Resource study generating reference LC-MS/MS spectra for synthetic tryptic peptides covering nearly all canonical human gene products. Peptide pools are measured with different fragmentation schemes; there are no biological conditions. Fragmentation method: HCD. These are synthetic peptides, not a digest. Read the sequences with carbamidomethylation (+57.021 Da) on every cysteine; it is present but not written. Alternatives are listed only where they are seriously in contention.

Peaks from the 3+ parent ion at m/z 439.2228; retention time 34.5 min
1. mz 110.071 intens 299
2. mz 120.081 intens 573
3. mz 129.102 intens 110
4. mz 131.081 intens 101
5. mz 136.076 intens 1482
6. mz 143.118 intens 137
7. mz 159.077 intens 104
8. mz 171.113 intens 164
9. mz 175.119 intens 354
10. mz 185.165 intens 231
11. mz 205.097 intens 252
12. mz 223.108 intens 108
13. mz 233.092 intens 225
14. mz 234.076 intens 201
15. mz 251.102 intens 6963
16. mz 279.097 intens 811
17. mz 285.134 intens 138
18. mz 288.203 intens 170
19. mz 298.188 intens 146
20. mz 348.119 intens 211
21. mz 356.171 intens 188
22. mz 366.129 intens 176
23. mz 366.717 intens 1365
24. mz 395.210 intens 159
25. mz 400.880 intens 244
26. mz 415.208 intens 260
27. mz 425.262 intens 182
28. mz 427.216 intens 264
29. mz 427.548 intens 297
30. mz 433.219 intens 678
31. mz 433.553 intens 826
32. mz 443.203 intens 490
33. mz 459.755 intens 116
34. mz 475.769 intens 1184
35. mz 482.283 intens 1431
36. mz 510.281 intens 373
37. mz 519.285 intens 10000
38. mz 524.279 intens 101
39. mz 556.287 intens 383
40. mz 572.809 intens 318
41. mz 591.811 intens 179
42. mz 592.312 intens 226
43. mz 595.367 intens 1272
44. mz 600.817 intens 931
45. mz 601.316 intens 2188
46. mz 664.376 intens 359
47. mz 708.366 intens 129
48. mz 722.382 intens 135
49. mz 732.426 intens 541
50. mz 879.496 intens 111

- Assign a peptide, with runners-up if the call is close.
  {"DYSAFHLGHLR": 0.99}

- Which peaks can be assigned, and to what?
  110.07 immonium H | 120.08 immonium F | 131.08 SA-CO internal | 136.08 immonium Y | 143.12 LG-CO internal | 159.08 SA internal | 171.11 LG internal | 175.12 y(1) | 251.10 a(2) | 279.10 b(2) | 285.13 FH internal | 288.20 y(2) | 298.19 y(5)++ | 348.12 b(3)-H2O | 356.17 AFH internal | 366.13 b(3) | 366.72 y(6)++ | 400.88 y(10)+++ | 425.26 y(3) | 433.22 parent-H2O+++ | 433.55 parent-H2O+++ M+1 | 443.20 SAFH internal | 475.77 y(8)++ | 482.28 y(4) | 510.28 y(9)-H2O++ | 519.29 y(9)++ | 591.81 y(10)-H2O++ | 592.31 y(10)-H2O++ M+1 | 595.37 y(5) | 600.82 y(10)++ | 732.43 y(6) | 879.50 y(7)